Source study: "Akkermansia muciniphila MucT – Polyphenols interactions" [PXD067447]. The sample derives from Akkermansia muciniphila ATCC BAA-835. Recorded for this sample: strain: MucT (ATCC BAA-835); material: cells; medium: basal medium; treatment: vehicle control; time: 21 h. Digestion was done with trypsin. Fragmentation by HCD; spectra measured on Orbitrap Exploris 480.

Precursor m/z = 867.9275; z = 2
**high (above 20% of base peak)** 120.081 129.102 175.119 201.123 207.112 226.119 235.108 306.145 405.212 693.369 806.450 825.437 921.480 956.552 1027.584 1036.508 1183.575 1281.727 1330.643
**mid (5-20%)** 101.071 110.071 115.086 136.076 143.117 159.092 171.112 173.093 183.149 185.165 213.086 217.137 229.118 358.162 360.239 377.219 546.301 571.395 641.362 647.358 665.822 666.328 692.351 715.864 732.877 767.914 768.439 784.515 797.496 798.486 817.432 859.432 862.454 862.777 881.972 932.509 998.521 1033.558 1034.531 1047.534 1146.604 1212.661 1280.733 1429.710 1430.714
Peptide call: SFAVFFDDIFGEGKR [firm]
Modified residues: none
Source protein: Hyalurononglucosaminidase (Amuc_0052, B2ULA9)
Residues: 234-248
Species: Akkermansia muciniphila
Annotation: imm(F) at 120.08, int(AV-CO) at 143.12, int(AV) at 171.11, y1 at 175.12, int(DI-CO) at 201.12, a2 at 207.11, int(DI) at 229.12, b2 at 235.11, b3 at 306.15, y3 at 360.24, a4 at 377.22, b4 at 405.21, y5 at 546.30, y11 2+ at 665.82, y11 2+ 13C at 666.33, y6 at 693.37, y7 at 806.45, y8 at 921.48, y9 at 1036.51, y10 at 1183.58, y11 at 1330.64, y12 at 1429.71, y12 13C at 1430.71